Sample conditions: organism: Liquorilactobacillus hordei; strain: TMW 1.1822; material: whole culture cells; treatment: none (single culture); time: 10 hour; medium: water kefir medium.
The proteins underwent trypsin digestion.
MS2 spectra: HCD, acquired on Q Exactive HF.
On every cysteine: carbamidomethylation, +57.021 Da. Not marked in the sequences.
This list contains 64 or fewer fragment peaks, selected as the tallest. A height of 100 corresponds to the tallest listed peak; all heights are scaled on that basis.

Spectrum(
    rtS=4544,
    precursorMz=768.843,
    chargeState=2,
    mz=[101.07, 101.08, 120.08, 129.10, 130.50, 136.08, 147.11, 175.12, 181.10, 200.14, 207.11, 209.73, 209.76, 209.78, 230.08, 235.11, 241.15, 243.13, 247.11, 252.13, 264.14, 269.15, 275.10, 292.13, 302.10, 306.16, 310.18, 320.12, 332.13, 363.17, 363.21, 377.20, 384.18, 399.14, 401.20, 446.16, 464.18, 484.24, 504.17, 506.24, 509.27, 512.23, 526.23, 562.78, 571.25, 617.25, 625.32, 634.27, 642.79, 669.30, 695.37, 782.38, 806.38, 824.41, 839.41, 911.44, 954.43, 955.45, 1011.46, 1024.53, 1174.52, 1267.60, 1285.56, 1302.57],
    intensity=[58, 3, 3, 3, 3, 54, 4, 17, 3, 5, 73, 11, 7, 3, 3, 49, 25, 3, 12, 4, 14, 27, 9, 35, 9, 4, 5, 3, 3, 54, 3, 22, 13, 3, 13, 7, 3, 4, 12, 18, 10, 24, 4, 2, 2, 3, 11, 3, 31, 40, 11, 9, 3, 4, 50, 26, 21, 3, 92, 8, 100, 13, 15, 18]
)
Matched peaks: {"y1": 175.12, "y2": 306.16, "y3": 377.20, "y4": 506.24, "y5": 669.30, "y6": 782.38, "y7": 839.41, "y8": 954.43, "y9": 1011.46, "y10": 1174.52, "y11": 1302.57, "b2": 235.11, "b3": 363.17, "b4": 526.23, "y11-NH3": 1285.56, "y11-H2O(2+)": 642.79, "a2": 207.11, "int(GDG)": 230.08, "int(YQ-CO)": 264.14, "int(YQ)": 292.13, "int(EAM)": 332.13, "imm. Q": 101.07, "imm. Y": 136.08}
Interpretation: AYQYGDGLYEAMR (high)
Monoisotopic mass: 1535.6715 Da; Explained intensity: 71%; Bond coverage: 11 of 12; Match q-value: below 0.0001; Source protein: D-alanine aminotransferase (BSQ49_05380, A0A3Q8C9G4); Position in protein: 23-35; Observed mass: 1535.671 Da